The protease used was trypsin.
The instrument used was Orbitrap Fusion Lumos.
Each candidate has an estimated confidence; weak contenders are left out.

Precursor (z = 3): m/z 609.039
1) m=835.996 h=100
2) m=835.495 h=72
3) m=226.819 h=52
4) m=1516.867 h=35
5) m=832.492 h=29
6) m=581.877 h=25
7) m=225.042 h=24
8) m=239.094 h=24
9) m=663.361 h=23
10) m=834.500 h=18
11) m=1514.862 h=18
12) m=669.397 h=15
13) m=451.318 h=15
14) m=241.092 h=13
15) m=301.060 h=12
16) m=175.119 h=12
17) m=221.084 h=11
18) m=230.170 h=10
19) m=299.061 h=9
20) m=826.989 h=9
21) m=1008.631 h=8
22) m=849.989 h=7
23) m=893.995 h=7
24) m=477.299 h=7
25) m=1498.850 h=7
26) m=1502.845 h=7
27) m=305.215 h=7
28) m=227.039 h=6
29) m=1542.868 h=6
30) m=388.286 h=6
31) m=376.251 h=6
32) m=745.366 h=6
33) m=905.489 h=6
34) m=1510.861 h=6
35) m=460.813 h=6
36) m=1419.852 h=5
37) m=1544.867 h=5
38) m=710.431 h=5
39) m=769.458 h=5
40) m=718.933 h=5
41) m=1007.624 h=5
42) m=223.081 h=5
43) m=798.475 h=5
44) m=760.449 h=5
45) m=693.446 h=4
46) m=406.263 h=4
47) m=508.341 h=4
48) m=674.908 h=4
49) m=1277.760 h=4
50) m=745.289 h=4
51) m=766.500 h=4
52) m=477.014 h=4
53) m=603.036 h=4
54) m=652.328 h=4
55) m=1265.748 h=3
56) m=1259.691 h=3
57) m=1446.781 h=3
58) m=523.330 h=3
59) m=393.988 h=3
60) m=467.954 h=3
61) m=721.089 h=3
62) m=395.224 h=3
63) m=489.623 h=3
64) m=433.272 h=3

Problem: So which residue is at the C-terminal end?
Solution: Residue: arginine (R).

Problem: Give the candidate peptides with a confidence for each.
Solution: (+304.21)-TAADIEK(+304.21)VTIR
Conf.: confident, 99%

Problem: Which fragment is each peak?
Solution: 175.119 [y1+], 305.215 [whole tag], 406.263 [b1+], 460.813 [y5++], 477.299 [b2+], 581.877 [y7++], 603.036 [precursor-H2O+++], 663.361 [b4+], 669.397 [b7++], 674.908 [y9++], 710.431 [y10++], 718.933 [b8++], 760.449 [b9-H2O++], 769.458 [b9++], 905.489 [b6+], 1277.760 [y8+], 1419.852 [y10+]

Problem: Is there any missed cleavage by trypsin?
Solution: 1, located after K7.

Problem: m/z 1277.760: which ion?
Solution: mz=1277.760; ion=y8+; description=the last 8 residues (DIEKVTIR), charge 1+

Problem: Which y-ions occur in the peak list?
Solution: y1, y5, y7, y8, y9 and y10.